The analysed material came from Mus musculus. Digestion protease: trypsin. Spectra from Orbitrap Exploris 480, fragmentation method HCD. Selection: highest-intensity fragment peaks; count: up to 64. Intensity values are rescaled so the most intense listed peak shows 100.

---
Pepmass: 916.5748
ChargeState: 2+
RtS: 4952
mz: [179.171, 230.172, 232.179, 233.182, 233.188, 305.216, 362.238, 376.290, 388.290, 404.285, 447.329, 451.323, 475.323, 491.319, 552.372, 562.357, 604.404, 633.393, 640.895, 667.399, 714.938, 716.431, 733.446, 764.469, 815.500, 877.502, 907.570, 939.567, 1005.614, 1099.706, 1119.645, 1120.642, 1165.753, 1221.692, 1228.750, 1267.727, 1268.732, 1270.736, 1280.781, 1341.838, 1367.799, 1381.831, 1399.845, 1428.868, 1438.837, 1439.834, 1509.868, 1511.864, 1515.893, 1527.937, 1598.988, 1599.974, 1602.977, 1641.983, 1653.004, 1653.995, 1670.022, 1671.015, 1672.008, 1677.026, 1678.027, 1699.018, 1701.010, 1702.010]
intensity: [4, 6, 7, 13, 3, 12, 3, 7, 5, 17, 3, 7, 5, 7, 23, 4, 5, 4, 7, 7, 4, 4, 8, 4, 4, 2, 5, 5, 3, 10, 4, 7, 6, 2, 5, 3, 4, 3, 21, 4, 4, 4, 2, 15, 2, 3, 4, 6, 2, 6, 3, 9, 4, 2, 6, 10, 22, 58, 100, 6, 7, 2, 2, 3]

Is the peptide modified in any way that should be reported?
Yes: a TMTpro tag on the N-terminus, a TMTpro tag on K5 and a TMTpro tag on K8.

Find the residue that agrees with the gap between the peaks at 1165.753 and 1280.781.
Difference 115.028, in line with aspartate (D) (residue mass 115.027).

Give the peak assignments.
451.323 = y1 +K[TMTpro]; 552.372 = y2 +T; 667.399 = y3 +D; 1099.706 = y4 +K[TMTpro]; 1228.750 = y5 +E; 1341.838 = y6 +L; 1428.868 = y7 +S; 714.938 = y7++; 404.285 = b1 +[TMTpro]-V; 491.319 = b2 +S; 604.404 = b3 +L; 733.446 = b4 +E; 1165.753 = b5 +K[TMTpro]; 1280.781 = b6 +D; 640.895 = b6++; 1381.831 = b7 +T; 376.290 = a1; 907.570 = p-H2O++; 305.216 = cleaved tag

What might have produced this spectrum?
[TMTpro]-VSLEK[TMTpro]DTK[TMTpro], 99%

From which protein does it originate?
Neurofilament medium polypeptide (Nefm, P08553), residues 688 to 695.

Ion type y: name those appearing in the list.
y1, y2, y3, y4, y5, y6 and y7.

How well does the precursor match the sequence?
The computed m/z is 916.5691; the error is therefore +6.2 ppm.